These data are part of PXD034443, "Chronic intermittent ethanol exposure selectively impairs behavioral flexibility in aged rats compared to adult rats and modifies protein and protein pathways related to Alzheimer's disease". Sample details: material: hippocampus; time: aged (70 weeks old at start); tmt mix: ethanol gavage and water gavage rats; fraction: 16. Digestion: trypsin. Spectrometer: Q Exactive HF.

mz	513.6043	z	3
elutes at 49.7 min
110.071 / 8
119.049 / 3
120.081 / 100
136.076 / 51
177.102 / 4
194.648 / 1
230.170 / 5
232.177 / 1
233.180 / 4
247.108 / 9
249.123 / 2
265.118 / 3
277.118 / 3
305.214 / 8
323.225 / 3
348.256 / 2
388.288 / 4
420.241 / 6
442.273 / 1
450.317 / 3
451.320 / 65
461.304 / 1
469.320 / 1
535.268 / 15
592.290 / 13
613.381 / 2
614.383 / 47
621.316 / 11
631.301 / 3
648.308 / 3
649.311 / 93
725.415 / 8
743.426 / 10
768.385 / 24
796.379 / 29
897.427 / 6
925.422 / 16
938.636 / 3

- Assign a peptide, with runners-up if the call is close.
  (tmtpro)-DDGGFEYK(tmtpro)
Reliability: 0.99

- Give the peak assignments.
  imm(F) (120.08), imm(Y) (136.08), internal-FE-CO (249.12), internal-FE (277.12), intact tag (305.21), b1 (420.24), y1 (451.32), b2 (535.27), b3 (592.29), y2 (614.38), a4 (621.32), b4-H2O (631.30), b4 (649.31), y3-H2O (725.42), y3 (743.43), a5 (768.39), b5 (796.38), a6 (897.43), b6 (925.42)

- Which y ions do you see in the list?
  y1, y2 and y3.

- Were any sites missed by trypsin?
  None.

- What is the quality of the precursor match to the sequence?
  Calculated m/z 513.6043 implies an error of +0.1 ppm.

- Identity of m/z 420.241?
  The m/z 420.241 peak is b1, meaning the first residue (D), charge 1+.